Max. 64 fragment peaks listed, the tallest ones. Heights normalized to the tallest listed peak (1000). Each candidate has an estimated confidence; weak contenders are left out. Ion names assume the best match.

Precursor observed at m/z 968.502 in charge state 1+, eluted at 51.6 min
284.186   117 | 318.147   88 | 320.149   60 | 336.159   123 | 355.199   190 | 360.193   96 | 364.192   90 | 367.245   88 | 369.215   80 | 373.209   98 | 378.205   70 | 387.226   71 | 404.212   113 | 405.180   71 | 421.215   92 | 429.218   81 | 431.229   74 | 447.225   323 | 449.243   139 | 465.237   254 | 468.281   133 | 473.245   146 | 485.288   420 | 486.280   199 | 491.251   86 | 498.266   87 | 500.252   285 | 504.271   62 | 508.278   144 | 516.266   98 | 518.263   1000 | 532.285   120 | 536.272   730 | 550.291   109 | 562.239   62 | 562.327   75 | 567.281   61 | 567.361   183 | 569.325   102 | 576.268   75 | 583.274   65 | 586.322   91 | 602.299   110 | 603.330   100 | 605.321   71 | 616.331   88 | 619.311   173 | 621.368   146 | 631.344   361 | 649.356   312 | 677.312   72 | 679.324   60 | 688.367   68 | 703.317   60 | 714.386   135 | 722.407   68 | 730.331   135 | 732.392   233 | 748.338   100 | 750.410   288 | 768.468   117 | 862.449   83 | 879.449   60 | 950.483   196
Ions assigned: 320.149 y3, 504.271 y5, 605.321 y6, 364.192 b3, 465.237 b4, 536.272 b5, 649.356 b6, 750.410 b7, 879.449 b8, 447.225 b4-H2O, 518.263 b5-H2O, 631.344 b6-H2O, 732.392 b7-H2O, 508.278 a5, 621.368 a6, 722.407 a7, 950.483 precursor-H2O, 318.147 internal YTA-H2O, 336.159 internal YTA, 360.193 internal LYT-H2O, 378.205 internal LYT, 387.226 internal TALT, 449.243 internal LYTA
Best candidate: SLYTALTEA, high, 99%
Modified residues: none; Chemical formula: C43H69N9O16; Calculated mass: 967.4862 Da; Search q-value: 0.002; Observed mass: 967.495 Da; Order not fixed by the main ion series: S1-Y3

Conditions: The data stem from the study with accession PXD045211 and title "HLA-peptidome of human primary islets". Source organism: Homo sapiens. Islets lysed by bead beating in IGEPAL buffer; HLA-I complexes immunoprecipitated with W6/32 beads, peptides acid-eluted, 5 kDa filtered, C18 cleaned; nanoElute Aurora C18 60 min gradient on timsTOF SCP, DDA-PASEF. Sample conditions: material: pancreatic islets; clinical group: non-diabetic donor; treatment: none (untreated); extract: HLA class I-bound peptides (W6/32 immunoprecipitation). The analysis was done without digesting the sample with a protease. Data acquired on timsTOF SCP.